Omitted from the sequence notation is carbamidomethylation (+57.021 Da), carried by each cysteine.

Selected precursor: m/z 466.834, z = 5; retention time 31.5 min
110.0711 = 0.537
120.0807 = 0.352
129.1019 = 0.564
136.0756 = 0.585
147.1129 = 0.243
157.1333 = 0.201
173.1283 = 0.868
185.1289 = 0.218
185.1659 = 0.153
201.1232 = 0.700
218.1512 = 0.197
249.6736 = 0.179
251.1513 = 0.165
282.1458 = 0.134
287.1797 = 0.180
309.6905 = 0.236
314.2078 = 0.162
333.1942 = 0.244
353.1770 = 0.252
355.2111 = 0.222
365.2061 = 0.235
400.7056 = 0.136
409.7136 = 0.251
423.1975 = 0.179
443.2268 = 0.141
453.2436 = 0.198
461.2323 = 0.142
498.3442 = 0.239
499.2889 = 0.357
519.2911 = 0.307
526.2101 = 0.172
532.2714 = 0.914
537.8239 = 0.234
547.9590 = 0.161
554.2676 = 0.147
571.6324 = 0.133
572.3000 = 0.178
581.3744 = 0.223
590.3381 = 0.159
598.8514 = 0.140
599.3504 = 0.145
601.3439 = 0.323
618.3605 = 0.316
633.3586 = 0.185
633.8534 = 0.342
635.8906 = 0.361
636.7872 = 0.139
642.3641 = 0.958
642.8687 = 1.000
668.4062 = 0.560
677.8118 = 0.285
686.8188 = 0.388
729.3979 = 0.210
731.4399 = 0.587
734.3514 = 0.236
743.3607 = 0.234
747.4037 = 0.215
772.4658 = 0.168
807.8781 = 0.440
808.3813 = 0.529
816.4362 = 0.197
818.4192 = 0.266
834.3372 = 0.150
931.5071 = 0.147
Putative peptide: IVDRPGDHDHETLEAIAENAK
Estimated probability: 90%
Alternative assignments: nothing close
Chemical formula: C98H156N30O36 | Calculated mass: 2329.1299 Da | Matched intensity: 29% | Protein: CCA tRNA nucleotidyltransferase 1, mitochondrial (Trnt1, Q8K1J6) | Residues: 208-228 | Taxon: Mus musculus | Order taken from the database: I1-T12, A15-I16, E18-N19
Annotated peaks:
532.2714	y(5)
201.1232	y(2)-NH3
129.1019	y(1)-H2O
110.0711	imm(H)
808.3813	b(14)(2+)+i
807.8781	b(14)(2+)
686.8188	b(12)(2+)
677.8118	b(12)-H2O(2+)
147.1129	y(1)
734.3514	b(13)-H2O(2+)
743.3607	b(13)(2+)
218.1512	y(2)
185.1659	a(2)
461.2323	y(4)
443.2268	y(4)-H2O

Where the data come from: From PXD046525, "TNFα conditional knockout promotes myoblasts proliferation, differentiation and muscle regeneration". Species sampled: Mus musculus. Nuclear/cytoplasmic protein kit extraction, sonication, acetone precipitation, trypsin digestion, DTT/IAA; nanoLC (EASY-nLC 1200, 25 cm C18, 90 min gradient) on Orbitrap Exploris 480 with FAIMS (-45/-65 V), DDA top-25 HCD. Sample details: material: primary myoblasts; genotype: floxed control (Tnf flox); time: 2 days differentiation; extract: cytoplasmic protein fraction. Digestion protease: trypsin. MS instrument: Orbitrap Exploris 480 | fragmentation: HCD.